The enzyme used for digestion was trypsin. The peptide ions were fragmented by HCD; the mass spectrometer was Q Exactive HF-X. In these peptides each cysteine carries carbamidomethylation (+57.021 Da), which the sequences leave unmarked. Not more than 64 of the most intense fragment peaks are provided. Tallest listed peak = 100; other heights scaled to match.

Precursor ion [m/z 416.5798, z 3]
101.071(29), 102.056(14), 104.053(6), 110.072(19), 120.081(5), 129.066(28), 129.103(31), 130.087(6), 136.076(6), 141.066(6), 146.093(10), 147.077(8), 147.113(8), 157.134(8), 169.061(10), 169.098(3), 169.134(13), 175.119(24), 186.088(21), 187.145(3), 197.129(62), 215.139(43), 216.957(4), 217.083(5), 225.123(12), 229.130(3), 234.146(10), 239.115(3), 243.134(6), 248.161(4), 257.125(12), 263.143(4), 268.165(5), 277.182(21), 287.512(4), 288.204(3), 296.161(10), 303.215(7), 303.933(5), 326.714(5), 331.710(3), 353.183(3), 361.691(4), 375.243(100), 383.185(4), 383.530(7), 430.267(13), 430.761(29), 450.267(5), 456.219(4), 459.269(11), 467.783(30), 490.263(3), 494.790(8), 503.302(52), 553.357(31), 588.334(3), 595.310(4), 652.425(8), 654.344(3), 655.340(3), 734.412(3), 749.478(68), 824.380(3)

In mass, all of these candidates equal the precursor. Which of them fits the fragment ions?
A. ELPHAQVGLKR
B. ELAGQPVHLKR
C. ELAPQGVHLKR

Choice B (ELAGQPVHLKR). Ion types: b and y; matched: 4 for A, 11 for B and 9 for C.

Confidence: 99%
Annotation: immonium Q at 101.07 | a1 at 102.06 | immonium H at 110.07 | int AG at 129.07 | int PV-CO at 169.13 | y1 at 175.12 | int GQ at 186.09 | int PV at 197.13 | a2 at 215.14 | b2-H2O at 225.12 | b2 at 243.13 | int AGQ at 257.13 | y4 2+ at 277.18 | b3-H2O at 296.16 | y2 at 303.22 | y5 2+ at 326.71 | b4-H2O at 353.18 | y6 2+ at 375.24 | y7-NH3 2+ at 430.76 | y8-NH3 2+ at 459.27 | y8 2+ at 467.78 | y9-NH3 2+ at 494.79 | y9 2+ at 503.30 | y4 at 553.36 | y5 at 652.43 | y6 at 749.48